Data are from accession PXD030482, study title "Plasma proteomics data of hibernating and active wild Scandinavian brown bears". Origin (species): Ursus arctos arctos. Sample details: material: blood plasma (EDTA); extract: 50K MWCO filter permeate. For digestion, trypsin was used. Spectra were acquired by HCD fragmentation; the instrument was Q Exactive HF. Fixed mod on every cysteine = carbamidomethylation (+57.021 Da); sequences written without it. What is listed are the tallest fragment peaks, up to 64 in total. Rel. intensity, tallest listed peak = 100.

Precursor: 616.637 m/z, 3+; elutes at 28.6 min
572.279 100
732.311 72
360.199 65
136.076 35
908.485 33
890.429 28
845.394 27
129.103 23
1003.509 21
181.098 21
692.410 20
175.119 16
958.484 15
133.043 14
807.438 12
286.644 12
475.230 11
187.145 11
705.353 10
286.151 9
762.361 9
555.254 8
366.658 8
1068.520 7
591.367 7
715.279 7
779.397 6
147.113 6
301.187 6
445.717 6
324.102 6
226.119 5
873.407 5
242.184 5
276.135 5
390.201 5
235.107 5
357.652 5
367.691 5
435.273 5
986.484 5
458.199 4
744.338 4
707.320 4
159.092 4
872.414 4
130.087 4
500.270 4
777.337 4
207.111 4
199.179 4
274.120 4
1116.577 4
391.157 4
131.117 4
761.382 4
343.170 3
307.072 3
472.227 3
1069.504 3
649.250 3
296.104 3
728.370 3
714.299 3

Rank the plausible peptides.
LKEEDFQLLCPDGQR
Confidence: 98%

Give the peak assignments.
y1 = 175.12 | y3 = 360.20 | y4 = 475.23 | y5 = 572.28 | y5^2 = 286.64 | y6 = 732.31 | y6^2 = 366.66 | y7 = 845.39 | y8 = 958.48 | b2 = 242.18 | b4 = 500.27 | b6 = 762.36 | b7 = 890.43 | b7^2 = 445.72 | b8 = 1003.51 | y2-NH3 = 286.15 | y3-NH3 = 343.17 | y4-NH3 = 458.20 | y5-NH3 = 555.25 | y6-H2O = 714.30 | y6-NH3 = 715.28 | y6-H2O^2 = 357.65 | y9-H2O = 1068.52 | y9-NH3 = 1069.50 | b7-H2O = 872.41 | b7-NH3 = 873.41 | b8-NH3 = 986.48 | int LC = 274.12 | int FQ = 276.14 | Imm-C(cam) = 133.04

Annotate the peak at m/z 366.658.
Identity of m/z 366.658: y6^2 - the last 6 residues (CPDGQR), charge 2+.

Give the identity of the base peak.
You are looking at y5 at m/z 572.279, which corresponds to the last 5 residues (PDGQR), charge 1+.

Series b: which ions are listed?
b2, b4, b6, b7 and b8.